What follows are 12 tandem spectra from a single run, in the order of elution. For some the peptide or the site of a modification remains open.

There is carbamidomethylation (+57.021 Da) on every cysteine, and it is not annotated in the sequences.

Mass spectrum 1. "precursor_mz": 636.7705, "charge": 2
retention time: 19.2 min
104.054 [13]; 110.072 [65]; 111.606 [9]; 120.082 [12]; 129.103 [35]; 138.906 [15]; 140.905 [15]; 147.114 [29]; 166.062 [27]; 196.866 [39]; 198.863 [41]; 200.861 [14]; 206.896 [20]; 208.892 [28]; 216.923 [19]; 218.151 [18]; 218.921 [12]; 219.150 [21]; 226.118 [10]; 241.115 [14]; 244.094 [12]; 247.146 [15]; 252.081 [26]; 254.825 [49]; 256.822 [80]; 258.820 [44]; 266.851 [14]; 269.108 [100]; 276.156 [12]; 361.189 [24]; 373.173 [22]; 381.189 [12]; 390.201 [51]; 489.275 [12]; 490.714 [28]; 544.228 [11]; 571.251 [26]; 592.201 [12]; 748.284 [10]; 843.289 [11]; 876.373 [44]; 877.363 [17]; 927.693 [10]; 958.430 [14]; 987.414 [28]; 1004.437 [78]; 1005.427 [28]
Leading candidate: MHQSEYQEAK plus a sodium ion in place of a proton (+21.982 Da), site not determined - 0.90
Species: Candida albicans | Observed mass: 1271.526 Da
Explained peaks:
| m/z | ion |
|---|---|
| 147.114 | y1 |
| 218.151 | y2 |
| 876.373 | y7 |
| 1004.437 | y8 |
| 571.251 | y9^2 |
| 269.108 | b2 |
| 129.103 | y1-H2O |
| 987.414 | y8-NH3 |
| 241.115 | a2 |
| 104.054 | immonium M |
| 110.072 | immonium H |

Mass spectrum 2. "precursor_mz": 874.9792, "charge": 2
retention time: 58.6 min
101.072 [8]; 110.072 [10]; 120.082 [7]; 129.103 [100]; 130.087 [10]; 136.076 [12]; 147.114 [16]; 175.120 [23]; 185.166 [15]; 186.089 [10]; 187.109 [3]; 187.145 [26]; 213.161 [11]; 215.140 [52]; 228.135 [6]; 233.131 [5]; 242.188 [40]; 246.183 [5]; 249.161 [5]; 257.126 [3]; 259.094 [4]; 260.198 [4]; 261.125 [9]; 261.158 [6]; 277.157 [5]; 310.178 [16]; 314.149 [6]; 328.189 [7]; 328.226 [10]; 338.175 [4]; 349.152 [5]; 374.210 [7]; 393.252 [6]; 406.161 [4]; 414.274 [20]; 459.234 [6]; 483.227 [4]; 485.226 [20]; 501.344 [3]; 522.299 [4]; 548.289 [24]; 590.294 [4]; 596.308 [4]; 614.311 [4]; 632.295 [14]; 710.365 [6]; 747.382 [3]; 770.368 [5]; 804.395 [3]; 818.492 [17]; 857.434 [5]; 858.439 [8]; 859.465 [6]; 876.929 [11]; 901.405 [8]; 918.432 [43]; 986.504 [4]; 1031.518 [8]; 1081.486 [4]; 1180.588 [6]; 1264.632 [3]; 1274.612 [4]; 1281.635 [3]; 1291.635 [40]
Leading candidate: TILKPYLPGSSGSANNK at M+2 - 0.99
Intensity explained: 47% | Bond coverage: 8 of 16 | Species: Candida albicans | Observed mass: 1747.944 Da (M+2 peak)
Explained peaks:
| m/z | ion |
|---|---|
| 147.114 | y1 |
| 261.158 | y2 |
| 590.294 | y6 |
| 918.432 | y10 |
| 1031.518 | y11 |
| 1291.635 | y13 |
| 710.365 | y14^2 |
| 215.140 | b2 |
| 328.226 | b3 |
| 129.103 | y1-H2O |
| 130.087 | y1-NH3 |
| 901.405 | y10-NH3 |
| 1274.612 | y13-NH3 |
| 187.145 | a2 |
| 374.210 | int(PYL) |
| 136.076 | immonium Y |

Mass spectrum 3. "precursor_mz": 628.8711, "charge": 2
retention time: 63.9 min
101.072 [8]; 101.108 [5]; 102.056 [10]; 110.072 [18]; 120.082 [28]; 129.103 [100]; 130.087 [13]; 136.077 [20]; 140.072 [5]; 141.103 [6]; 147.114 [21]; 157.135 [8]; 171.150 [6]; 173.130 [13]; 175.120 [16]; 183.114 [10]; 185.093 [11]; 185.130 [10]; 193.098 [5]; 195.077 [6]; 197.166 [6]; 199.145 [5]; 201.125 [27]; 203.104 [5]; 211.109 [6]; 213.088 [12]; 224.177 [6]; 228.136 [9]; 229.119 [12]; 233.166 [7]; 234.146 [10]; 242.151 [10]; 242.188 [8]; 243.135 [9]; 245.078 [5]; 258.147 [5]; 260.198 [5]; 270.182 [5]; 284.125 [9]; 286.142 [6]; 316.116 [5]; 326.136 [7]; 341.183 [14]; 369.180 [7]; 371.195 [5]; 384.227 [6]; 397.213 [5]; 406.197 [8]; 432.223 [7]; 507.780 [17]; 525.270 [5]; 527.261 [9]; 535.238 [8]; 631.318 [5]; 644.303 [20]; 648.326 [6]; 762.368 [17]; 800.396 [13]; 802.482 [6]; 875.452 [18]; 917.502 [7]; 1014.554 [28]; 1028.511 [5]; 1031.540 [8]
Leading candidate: KLPDAIQTLEK at M+1 - 0.85
Intensity explained: 32% | Bond coverage: 3 of 10 | Species: Candida albicans | Observed mass: 1255.728 Da (M+1 peak)
Explained peaks:
| m/z | ion |
|---|---|
| 147.114 | y1 |
| 917.502 | y8 |
| 1014.554 | y9 |
| 507.780 | y9^2 |
| 242.188 | b2 |
| 129.103 | y1-H2O |
| 130.087 | y1-NH3 |
| 258.147 | y2-H2O |
| 224.177 | b2-H2O |
| 101.108 | a1 |
| 101.072 | immonium Q |
| 102.056 | immonium E |

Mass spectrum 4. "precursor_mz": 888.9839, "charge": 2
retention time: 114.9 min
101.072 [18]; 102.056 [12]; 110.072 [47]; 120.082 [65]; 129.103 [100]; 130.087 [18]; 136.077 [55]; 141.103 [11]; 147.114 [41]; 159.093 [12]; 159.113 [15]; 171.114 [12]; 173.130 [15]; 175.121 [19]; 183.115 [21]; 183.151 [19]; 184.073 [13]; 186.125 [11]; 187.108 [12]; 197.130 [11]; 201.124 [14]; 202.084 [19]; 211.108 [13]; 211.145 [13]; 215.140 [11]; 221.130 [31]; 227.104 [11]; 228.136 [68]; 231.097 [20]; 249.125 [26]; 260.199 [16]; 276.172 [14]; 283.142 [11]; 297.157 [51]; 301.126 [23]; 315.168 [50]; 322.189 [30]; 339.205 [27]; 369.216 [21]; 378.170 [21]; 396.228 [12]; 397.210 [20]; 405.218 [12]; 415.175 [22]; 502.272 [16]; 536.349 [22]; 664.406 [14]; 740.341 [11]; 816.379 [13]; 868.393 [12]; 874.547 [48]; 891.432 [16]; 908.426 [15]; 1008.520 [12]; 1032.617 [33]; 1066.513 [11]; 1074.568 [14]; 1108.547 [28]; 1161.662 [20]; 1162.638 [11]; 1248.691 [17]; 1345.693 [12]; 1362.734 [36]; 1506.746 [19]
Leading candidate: LNSVNSEGTPIQYLLK at M+1 - 0.99
Intensity explained: 51% | Bond coverage: 11 of 15 | Species: Candida albicans | Observed mass: 1775.953 Da (M+1 peak)
Explained peaks:
| m/z | ion |
|---|---|
| 147.114 | y1 |
| 260.199 | y2 |
| 536.349 | y4 |
| 664.406 | y5 |
| 874.547 | y7 |
| 1032.617 | y9 |
| 1161.662 | y10 |
| 1248.691 | y11 |
| 1362.734 | y12 |
| 228.136 | b2 |
| 315.168 | b3 |
| 129.103 | y1-H2O |
| 130.087 | y1-NH3 |
| 211.108 | b2-NH3 |
| 297.157 | b3-H2O |
| 396.228 | b4-H2O |
| 397.210 | b4-NH3 |
| 339.205 | int(PIQ) |
| 369.216 | int(GTPI) |
| 405.218 | int(IQY) |
| 502.272 | int(PIQY) |
| 101.072 | immonium Q |
| 102.056 | immonium E |
| 136.077 | immonium Y |

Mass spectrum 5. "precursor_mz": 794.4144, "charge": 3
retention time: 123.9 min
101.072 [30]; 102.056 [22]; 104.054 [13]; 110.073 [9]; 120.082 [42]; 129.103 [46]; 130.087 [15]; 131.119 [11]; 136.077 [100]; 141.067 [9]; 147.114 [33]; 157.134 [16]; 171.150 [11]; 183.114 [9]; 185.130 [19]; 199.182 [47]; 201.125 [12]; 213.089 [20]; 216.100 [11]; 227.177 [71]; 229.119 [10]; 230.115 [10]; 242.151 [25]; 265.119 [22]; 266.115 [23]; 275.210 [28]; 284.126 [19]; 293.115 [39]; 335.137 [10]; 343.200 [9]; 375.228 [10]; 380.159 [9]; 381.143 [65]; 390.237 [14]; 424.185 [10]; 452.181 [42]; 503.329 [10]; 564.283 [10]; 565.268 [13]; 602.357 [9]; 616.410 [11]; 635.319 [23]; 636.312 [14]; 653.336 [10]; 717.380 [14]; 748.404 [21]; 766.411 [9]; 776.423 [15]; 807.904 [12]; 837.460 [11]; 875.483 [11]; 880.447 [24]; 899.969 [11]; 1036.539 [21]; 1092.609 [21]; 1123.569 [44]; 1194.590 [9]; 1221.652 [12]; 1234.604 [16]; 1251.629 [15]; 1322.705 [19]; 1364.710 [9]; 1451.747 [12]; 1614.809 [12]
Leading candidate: QGPDALAIYETESNFQLLDKK at M+1 - 0.99
Intensity explained: 74% | Bond coverage: 11 of 20 | Species: Candida albicans | Observed mass: 2380.221 Da (M+1 peak)
Explained peaks:
| m/z | ion |
|---|---|
| 147.114 | y1 |
| 275.210 | y2 |
| 390.237 | y3 |
| 616.410 | y5 |
| 1092.609 | y9 |
| 1221.652 | y10 |
| 1322.705 | y11 |
| 1451.747 | y12 |
| 1614.809 | y13 |
| 807.904 | y13^2 |
| 899.969 | y15^2 |
| 653.336 | b7 |
| 766.411 | b8 |
| 129.103 | y1-H2O |
| 130.087 | y1-NH3 |
| 266.115 | b3-NH3 |
| 380.159 | b4-H2O |
| 381.143 | b4-NH3 |
| 452.181 | b5-NH3 |
| 564.283 | b6-H2O |
| 565.268 | b6-NH3 |
| 635.319 | b7-H2O |
| 748.404 | b8-H2O |
| 101.072 | a1 |
| 157.134 | int(AL-CO) |
| 185.130 | int(AL) |
| 199.182 | int(LL-CO) |
| 201.125 | int(LD-CO) |
| 213.089 | int(PD) |
| 227.177 | int(LL) |
| 229.119 | int(LD) |
| 242.151 | int(QL) |
| 265.119 | int(YE-CO) |
| 284.126 | int(PDA) |
| 293.115 | int(YE) |
| 102.056 | immonium E |
| 120.082 | immonium F |
| 136.077 | immonium Y |

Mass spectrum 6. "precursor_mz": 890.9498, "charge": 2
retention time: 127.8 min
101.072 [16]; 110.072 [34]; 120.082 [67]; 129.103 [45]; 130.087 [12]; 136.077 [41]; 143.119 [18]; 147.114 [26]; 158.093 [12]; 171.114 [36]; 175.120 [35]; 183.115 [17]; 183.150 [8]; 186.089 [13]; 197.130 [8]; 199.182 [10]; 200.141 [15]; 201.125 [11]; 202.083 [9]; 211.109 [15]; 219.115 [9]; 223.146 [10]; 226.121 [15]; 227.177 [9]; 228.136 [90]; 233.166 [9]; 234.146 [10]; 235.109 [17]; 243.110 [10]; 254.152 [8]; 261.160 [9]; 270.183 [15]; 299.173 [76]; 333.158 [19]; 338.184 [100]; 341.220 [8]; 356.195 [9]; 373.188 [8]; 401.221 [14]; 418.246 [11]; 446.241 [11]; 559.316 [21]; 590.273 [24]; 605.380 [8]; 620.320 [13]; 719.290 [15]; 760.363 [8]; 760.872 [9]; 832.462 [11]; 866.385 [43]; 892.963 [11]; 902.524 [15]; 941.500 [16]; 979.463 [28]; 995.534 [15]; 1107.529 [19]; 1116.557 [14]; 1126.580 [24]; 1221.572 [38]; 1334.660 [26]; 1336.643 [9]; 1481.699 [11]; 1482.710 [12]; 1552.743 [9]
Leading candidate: LNAFLNQLFEHDYR at M+1 - 0.99
Intensity explained: 59% | Bond coverage: 10 of 13 | Species: Candida albicans | Observed mass: 1779.885 Da (M+1 peak)
Explained peaks:
| m/z | ion |
|---|---|
| 175.120 | y1 |
| 338.184 | y2 |
| 590.273 | y4 |
| 866.385 | y6 |
| 979.463 | y7 |
| 1107.529 | y8 |
| 1221.572 | y9 |
| 1334.660 | y10 |
| 228.136 | b2 |
| 299.173 | b3 |
| 446.241 | b4 |
| 158.093 | y1-NH3 |
| 211.109 | b2-NH3 |
| 200.141 | a2 |
| 418.246 | a4 |
| 186.089 | int(NA) |
| 219.115 | int(AF) |
| 233.166 | int(FL-CO) |
| 243.110 | int(NQ) |
| 261.160 | int(FL) |
| 333.158 | int(NAF) |
| 356.195 | int(LNQ) |
| 101.072 | immonium Q |
| 110.072 | immonium H |
| 120.082 | immonium F |
| 136.077 | immonium Y |

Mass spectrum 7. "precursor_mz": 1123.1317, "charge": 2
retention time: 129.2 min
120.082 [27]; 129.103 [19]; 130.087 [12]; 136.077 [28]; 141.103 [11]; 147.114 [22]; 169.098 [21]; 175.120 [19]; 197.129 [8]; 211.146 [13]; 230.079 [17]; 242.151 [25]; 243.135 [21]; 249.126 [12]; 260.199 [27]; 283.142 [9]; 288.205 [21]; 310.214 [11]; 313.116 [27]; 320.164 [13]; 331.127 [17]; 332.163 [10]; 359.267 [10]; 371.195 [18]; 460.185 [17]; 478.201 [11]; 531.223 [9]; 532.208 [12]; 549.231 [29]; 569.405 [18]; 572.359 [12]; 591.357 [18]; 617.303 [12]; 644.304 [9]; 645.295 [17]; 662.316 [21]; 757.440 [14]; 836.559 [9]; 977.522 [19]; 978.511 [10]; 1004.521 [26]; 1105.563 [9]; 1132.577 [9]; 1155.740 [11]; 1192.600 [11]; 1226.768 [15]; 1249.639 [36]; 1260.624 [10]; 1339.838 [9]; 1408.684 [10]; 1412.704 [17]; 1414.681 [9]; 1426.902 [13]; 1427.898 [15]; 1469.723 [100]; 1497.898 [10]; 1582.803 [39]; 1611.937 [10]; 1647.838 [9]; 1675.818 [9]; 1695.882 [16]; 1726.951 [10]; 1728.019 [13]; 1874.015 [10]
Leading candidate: GAIEFDNASLAYRPGLPLVLK at M+1 - 0.99
Intensity explained: 31% | Bond coverage: 14 of 20 | Species: Candida albicans | Observed mass: 2244.249 Da (M+1 peak)
Explained peaks:
| m/z | ion |
|---|---|
| 147.114 | y1 |
| 260.199 | y2 |
| 359.267 | y3 |
| 569.405 | y5 |
| 836.559 | y8 |
| 1155.740 | y10 |
| 1226.768 | y11 |
| 1339.838 | y12 |
| 1426.902 | y13 |
| 1497.898 | y14 |
| 1611.937 | y15 |
| 1726.951 | y16 |
| 242.151 | b3 |
| 371.195 | b4 |
| 1408.684 | b13 |
| 1675.818 | b16 |
| 129.103 | y1-H2O |
| 130.087 | y1-NH3 |
| 310.214 | int(PLV) |
| 120.082 | immonium F |
| 136.077 | immonium Y |
| 1427.898 | y13 iso1 |

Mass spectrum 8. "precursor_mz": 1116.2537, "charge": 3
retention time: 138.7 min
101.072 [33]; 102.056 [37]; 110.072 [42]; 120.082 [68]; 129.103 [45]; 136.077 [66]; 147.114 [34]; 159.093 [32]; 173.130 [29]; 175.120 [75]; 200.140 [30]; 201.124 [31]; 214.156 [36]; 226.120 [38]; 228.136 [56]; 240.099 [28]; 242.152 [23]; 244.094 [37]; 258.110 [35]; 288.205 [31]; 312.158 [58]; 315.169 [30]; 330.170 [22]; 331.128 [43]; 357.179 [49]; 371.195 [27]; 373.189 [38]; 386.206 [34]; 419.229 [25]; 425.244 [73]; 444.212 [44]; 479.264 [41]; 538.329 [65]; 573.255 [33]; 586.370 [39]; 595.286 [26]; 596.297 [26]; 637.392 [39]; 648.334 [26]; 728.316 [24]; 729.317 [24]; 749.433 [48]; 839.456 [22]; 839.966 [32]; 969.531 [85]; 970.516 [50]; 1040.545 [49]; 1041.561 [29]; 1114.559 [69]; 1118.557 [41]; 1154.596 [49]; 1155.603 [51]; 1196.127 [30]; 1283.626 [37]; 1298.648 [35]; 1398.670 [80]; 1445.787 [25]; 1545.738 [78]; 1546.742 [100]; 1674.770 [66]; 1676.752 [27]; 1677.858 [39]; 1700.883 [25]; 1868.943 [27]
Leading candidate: unknown
Observed mass: 3345.739 Da

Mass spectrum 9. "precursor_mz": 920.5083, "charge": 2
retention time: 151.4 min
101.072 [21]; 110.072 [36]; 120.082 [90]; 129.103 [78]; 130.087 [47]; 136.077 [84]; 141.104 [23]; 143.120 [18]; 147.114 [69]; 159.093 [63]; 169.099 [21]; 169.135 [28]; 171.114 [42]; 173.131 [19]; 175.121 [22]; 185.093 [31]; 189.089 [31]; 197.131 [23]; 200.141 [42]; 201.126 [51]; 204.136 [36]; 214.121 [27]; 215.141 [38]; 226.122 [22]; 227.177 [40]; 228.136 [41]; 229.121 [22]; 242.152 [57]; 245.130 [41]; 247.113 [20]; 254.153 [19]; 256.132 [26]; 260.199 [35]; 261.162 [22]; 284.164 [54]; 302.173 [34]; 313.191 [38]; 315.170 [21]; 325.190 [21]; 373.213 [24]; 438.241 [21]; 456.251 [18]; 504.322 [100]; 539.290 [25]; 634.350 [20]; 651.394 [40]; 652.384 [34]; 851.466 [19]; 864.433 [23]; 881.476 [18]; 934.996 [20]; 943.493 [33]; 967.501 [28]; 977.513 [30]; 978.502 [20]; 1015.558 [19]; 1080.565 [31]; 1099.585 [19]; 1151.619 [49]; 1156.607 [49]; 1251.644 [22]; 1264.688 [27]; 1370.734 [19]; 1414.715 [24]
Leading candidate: TSIATTLALNSDFPFIK at M+1 - 0.99
Intensity explained: 33% | Bond coverage: 9 of 16 | Species: Candida albicans | Observed mass: 1839.002 Da (M+1 peak)
Explained peaks:
| m/z | ion |
|---|---|
| 147.114 | y1 |
| 260.199 | y2 |
| 504.322 | y4 |
| 651.394 | y5 |
| 967.501 | y8 |
| 1151.619 | y10 |
| 189.089 | b2 |
| 302.173 | b3 |
| 373.213 | b4 |
| 129.103 | y1-H2O |
| 130.087 | y1-NH3 |
| 284.164 | b3-H2O |
| 456.251 | b5-H2O |
| 315.170 | int(LNS) |
| 120.082 | immonium F |

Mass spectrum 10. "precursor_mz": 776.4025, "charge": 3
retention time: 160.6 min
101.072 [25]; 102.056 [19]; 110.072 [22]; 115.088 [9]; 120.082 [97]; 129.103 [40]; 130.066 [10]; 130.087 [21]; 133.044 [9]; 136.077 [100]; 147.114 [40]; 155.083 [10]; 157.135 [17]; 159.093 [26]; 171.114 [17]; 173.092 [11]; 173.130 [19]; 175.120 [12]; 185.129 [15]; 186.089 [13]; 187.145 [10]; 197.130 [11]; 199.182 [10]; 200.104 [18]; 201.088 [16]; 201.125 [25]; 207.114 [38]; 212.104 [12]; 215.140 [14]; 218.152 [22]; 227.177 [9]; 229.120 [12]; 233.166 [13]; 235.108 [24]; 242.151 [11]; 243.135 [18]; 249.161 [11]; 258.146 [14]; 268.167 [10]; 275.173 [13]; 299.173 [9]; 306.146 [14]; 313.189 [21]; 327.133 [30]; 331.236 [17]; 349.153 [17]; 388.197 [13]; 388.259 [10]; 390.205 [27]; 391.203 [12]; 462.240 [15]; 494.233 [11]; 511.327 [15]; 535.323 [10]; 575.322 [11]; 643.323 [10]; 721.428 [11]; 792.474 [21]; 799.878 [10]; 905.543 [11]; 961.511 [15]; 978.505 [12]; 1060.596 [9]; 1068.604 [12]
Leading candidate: QAIFSNPNDAAEYLANYIIAK at M+1 - 0.90
Intensity explained: 49% | Bond coverage: 8 of 20 | Species: Candida albicans | Observed mass: 2326.186 Da (M+1 peak)
Explained peaks:
| m/z | ion |
|---|---|
| 147.114 | y1 |
| 218.152 | y2 |
| 331.236 | y3 |
| 721.428 | y6 |
| 792.474 | y7 |
| 905.543 | y8 |
| 200.104 | b2 |
| 313.189 | b3 |
| 129.103 | y1-H2O |
| 130.087 | y1-NH3 |
| 201.125 | y2-NH3 |
| 643.323 | b6-H2O |
| 101.072 | a1 |
| 299.173 | int(LAN) |
| 327.133 | int(PND) |
| 349.153 | int(FSN) |
| 391.203 | int(NYI) |
| 462.240 | int(IFSN) |
| 102.056 | immonium E |
| 120.082 | immonium F |
| 136.077 | immonium Y |

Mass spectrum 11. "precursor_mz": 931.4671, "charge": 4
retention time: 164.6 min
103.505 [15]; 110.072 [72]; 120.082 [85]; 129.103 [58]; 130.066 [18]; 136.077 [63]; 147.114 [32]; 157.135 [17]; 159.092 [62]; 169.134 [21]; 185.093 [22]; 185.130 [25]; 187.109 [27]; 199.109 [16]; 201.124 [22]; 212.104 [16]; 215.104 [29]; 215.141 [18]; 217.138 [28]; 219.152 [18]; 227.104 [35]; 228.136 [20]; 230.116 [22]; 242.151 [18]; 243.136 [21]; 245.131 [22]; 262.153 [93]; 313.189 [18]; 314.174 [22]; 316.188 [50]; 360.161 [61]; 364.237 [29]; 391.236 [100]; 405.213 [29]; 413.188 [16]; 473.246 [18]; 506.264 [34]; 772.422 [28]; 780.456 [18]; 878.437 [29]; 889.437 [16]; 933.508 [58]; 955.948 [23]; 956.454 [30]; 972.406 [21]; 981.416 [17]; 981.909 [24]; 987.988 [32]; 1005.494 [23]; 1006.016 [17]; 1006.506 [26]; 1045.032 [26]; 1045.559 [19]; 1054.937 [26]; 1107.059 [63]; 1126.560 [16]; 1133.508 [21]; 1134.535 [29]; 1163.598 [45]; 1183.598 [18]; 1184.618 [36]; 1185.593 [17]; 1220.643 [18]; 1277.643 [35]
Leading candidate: no reliable match
Observed mass: 3721.839 Da

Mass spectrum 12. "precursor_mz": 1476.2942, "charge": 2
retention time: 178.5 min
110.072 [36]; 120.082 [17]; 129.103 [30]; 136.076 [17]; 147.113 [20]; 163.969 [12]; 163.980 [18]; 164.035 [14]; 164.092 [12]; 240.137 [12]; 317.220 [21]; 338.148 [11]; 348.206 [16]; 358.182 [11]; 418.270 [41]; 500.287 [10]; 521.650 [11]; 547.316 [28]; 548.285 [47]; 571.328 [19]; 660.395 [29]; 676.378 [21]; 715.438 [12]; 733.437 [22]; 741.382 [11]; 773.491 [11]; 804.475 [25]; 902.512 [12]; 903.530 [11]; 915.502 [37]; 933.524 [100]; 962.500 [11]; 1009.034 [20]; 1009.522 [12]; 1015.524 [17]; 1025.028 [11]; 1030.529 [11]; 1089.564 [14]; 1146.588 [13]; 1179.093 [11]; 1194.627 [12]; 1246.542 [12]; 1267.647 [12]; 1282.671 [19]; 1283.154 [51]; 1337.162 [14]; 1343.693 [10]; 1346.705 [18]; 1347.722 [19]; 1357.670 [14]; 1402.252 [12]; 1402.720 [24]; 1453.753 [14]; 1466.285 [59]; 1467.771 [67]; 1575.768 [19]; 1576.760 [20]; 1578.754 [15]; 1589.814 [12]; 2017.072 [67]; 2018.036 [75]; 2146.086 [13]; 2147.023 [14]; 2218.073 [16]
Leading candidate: EKKPIHAEPPSFVEQSTAAEILETGIK at M+2 - 0.95
Intensity explained: 55% | Bond coverage: 13 of 26 | Species: Candida albicans | Observed mass: 2950.574 Da (M+2 peak)
Explained peaks:
| m/z | ion |
|---|---|
| 147.113 | y1 |
| 317.220 | y3 |
| 418.270 | y4 |
| 547.316 | y5 |
| 660.395 | y6 |
| 773.491 | y7 |
| 902.512 | y8 |
| 2017.072 | y19 |
| 1009.034 | y19^2 |
| 2146.086 | y20 |
| 1282.671 | y24^2 |
| 1346.705 | y25^2 |
| 733.437 | b6 |
| 804.475 | b7 |
| 933.524 | b8 |
| 1589.814 | b14 |
| 1402.252 | b26^2 |
| 129.103 | y1-H2O |
| 240.137 | b2-H2O |
| 715.438 | b6-H2O |
| 915.502 | b8-H2O |
| 1343.693 | b12-H2O |
| 1015.524 | b19-H2O^2 |
| 1337.162 | b25-NH3^2 |
| 1466.285 | prec-H2O^2 |
| 338.148 | int(HAE) |
| 348.206 | int(PIH) |
| 548.285 | int(PIHAE) |
| 110.072 | immonium H |
| 120.082 | immonium F |

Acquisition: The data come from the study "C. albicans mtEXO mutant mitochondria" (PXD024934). The sample comes from Candida albicans. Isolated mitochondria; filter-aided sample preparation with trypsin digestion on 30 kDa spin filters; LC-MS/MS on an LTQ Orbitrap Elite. Recorded for this sample: material: isolated mitochondria; extract: FASP trypsin digest. enzyme=trypsin. These are HCD spectra acquired on LTQ Orbitrap Elite.